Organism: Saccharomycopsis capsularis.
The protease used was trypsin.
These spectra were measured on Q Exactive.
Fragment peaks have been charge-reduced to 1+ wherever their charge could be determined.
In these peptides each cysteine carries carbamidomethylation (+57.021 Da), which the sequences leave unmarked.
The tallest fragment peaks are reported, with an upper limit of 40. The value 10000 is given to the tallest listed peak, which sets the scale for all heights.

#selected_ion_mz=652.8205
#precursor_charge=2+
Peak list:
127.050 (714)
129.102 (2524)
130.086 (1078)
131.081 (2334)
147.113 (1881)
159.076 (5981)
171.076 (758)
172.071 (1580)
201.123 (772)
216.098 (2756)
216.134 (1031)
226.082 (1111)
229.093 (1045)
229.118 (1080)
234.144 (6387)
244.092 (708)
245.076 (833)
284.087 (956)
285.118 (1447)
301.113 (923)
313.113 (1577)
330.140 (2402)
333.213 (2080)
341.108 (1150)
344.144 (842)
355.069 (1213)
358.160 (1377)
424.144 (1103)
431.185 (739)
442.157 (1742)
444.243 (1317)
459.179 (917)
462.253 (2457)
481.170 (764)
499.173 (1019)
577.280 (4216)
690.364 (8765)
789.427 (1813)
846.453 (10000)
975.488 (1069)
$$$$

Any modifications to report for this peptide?
No modifications to list.

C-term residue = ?
Lysine (K)

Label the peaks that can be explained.
y(1) +K = 147.113, y(2) +S = 234.144, y(5) +IDD = 577.280, y(6) +I = 690.364, b(2) +LD = 229.118, b(3) +D = 344.144, y(1)-H2O = 129.102, y(1)-NH3 = 130.086, y(2)-H2O = 216.134, a(2) = 201.123

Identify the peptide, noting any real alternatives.
LDDDRIIDDSK
Match confidence: 0.98
Other contenders: none

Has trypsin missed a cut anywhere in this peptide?
Yes: after R5 (1 in all).